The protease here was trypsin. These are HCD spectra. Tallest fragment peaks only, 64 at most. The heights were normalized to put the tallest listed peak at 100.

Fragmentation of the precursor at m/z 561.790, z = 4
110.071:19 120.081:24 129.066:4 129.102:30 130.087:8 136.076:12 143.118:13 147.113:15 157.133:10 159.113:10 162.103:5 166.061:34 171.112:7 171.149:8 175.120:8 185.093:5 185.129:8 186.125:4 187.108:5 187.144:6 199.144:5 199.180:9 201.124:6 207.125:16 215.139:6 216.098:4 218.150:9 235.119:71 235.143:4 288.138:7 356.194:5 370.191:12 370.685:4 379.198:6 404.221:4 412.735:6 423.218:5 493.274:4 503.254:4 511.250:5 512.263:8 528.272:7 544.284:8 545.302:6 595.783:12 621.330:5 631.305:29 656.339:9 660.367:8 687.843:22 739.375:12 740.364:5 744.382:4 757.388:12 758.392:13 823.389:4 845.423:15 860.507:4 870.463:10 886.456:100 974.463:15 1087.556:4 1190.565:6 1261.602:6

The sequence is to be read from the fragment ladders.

Precursor at m/z 561.790 and 4+, hence neutral mass 2243.131 Da.

Reading from the C-terminal end, the y series starts at water plus a proton (19.018):
y1 147.113: +128.095 = K
y2 218.150: +71.037 = A
y4 493.274: +275.124 = maybe F + Q, or K + M(+15.99); order not shown
y5 621.330: +128.056 = Q
y6 758.392: +137.062 = H
y7 845.423: +87.031 = S
y8 974.463: +129.040 = E
y9 1087.556: +113.093 = L/I
y10 1190.565: +103.009 = C
y11 1261.602: +71.037 = A
Remaining mass between the last y ion and MH+: 982.54 = an unresolved gap

b ions in order from the N-terminus, measured from a proton (1.007):
b? 528.272: +527.265 = an unresolved gap
b? 656.339: +128.067 = Q
b? 757.388: +101.049 = T
b? 870.463: +113.075 = L/I

From b 870.463, y 1261.602 and the neutral mass: 113.08 = L/I

That gives [527.265 Da]QTLLACLESHQ[275.124 Da]AK; these steps do not settle the rest. Any L could be I.

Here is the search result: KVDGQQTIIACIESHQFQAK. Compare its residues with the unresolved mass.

Gap 527.265 -> KVDGQ (527.270)
Gap 275.124 -> FQ (275.127)
Peptide mass: 2243.137 Da (calculated).

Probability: 99%
Annotation:
147.113	y1 +K
218.150	y2 +A
493.274	y4 +FQ
621.330	y5 +Q
758.392	y6 +H
845.423	y7 +S
423.218	y7++
974.463	y8 +E
1087.556	y9 +I
544.284	y9++
1190.565	y10 +C
595.783	y10++
1261.602	y11 +A
631.305	y11++
687.843	y12++ +I
744.382	y13++ +I
528.272	b5
656.339	b6 +Q
757.388	b7 +T
379.198	b7++
870.463	b8 +I
129.102	y1-H2O
130.087	y1-NH3
201.124	y2-NH3
511.250	b5-NH3
739.375	b7-H2O
740.364	b7-NH3
370.191	b7-H2O++
370.685	b7-NH3++
157.133	IA-CO internal
185.129	IA internal
187.144	TI-CO internal
215.139	TI internal
288.138	IAC internal
110.071	immonium H
120.081	immonium F